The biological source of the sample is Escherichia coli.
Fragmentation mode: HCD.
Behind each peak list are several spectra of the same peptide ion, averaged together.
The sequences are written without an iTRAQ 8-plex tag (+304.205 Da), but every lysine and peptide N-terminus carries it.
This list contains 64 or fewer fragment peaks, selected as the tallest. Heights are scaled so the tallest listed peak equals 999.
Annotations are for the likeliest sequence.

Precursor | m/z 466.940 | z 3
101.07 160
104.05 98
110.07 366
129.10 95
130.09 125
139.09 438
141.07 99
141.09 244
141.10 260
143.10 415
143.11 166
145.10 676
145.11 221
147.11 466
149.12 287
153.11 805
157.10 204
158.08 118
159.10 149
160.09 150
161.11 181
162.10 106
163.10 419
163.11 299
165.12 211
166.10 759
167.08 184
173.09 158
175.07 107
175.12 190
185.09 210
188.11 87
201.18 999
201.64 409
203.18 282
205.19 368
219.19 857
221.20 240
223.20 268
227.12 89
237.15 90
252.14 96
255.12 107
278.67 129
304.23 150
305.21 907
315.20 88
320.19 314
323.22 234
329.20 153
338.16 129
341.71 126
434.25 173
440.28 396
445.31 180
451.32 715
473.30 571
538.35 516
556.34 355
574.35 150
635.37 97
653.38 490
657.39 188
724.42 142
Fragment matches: y1 +K at 451.32, y2 +S at 538.35, y3 +D at 653.38, y4 +A at 724.42, b2 +PA at 473.30, b3 +T at 574.35, y3-H2O at 635.37, b3-H2O at 556.34, b4-H2O at 657.39, a2 at 445.31, tag ion at 305.21
Potential peptides:
  PATTADSK, high, 99%
Modified residues: only the fixed ones | Calculated monoisotopic mass: 1397.7976 Da | Bonds covered: 6 of 7 | Residues whose order the peaks leave open: P1-A2